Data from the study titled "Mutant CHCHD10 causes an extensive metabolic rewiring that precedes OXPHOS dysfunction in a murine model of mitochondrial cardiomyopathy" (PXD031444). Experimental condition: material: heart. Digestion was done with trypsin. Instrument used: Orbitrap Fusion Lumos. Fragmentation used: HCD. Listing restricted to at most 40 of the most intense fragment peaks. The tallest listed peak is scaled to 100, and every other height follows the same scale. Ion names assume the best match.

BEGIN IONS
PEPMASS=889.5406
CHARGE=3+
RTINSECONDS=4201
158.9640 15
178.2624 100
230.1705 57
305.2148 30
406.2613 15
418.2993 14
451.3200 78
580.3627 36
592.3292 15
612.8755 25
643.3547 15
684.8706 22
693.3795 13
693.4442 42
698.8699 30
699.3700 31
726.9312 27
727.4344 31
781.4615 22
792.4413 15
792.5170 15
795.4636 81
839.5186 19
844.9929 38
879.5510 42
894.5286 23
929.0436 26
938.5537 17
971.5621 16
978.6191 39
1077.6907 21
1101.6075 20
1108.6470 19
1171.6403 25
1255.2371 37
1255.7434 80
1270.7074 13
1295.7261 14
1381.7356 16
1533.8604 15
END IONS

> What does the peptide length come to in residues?
Its length is 16 residues.

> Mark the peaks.
305.21: tag ion; 406.26: b1; 451.32: y1; 580.36: y2; 592.33: b3; 612.88: b6 2+; 693.38: b4; 693.44: y3; 726.93: b8 2+; 727.43: b8 2+ isotope; 792.44: b5; 792.52: y4; 795.46: b9 2+; 844.99: b10 2+; 879.55: y5; 894.53: b11 2+; 929.04: b12-H2O 2+; 978.62: y6; 1077.69: y7; 1108.65: b15 2+

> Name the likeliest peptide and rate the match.
(tmtpro)-TGETVK(tmtpro)VEHVVSVLEK(tmtpro)
Match probability: 0.99

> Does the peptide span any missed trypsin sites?
Yes, 1: after K6.

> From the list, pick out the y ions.
y1, y2, y3, y4, y5, y6 and y7.